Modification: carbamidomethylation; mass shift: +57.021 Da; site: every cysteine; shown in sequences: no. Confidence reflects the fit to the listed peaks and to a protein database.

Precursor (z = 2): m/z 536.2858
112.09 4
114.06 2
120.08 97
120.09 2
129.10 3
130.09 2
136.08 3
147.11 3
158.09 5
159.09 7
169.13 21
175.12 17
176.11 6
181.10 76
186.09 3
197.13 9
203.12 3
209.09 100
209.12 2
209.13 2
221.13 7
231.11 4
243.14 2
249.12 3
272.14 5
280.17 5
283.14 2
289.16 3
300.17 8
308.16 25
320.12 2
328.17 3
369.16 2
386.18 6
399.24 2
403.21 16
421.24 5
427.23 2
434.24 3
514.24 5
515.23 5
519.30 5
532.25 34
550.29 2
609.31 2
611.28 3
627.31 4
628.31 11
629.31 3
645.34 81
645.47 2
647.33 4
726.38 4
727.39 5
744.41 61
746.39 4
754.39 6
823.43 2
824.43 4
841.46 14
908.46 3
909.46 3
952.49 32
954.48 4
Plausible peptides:
- FT(-18.01)PVLENNR, probability 90%
Molecular formula: C48H74N14O14
Explained intensity: 65%
Backbone bonds with an ion: 7 of 8
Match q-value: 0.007
Stretches of unproven order: F1-T2
Explained peaks: 175.12 -> y(1) +R, 289.16 -> y(2) +N, 403.21 -> y(3) +N, 532.25 -> y(4) +E, 645.34 -> y(5) +L, 744.41 -> y(6) +V, 841.46 -> y(7) +P, 231.11 -> b(2) +FT(-18.01), 328.17 -> b(3) +P, 427.23 -> b(4) +V, 158.09 -> y(1)-NH3, 272.14 -> y(2)-NH3, 386.18 -> y(3)-NH3, 514.24 -> y(4)-H2O, 515.23 -> y(4)-NH3, 628.31 -> y(5)-NH3, 824.43 -> y(7)-NH3, 203.12 -> a(2), 300.17 -> a(3), 399.24 -> a(4), 169.13 -> int. PV-CO, 181.10 -> int. T(-18.01)P, 197.13 -> int. PV, 243.14 -> int. LE, 280.17 -> int. T(-18.01)PV, 112.09 -> imm. R-NH3, 120.08 -> imm. F

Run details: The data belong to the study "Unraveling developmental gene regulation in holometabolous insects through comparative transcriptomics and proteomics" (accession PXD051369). Sampled organism(s): Bombyx mori. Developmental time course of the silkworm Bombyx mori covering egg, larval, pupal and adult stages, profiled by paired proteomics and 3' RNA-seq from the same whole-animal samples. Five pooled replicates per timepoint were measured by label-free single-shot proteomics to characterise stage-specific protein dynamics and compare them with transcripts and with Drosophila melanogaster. Sample details: material: whole animal; time: egg, freshly laid (white); stage: egg. The protease used was trypsin. Note that the data were acquired on Orbitrap Exploris 480 with HCD fragmentation.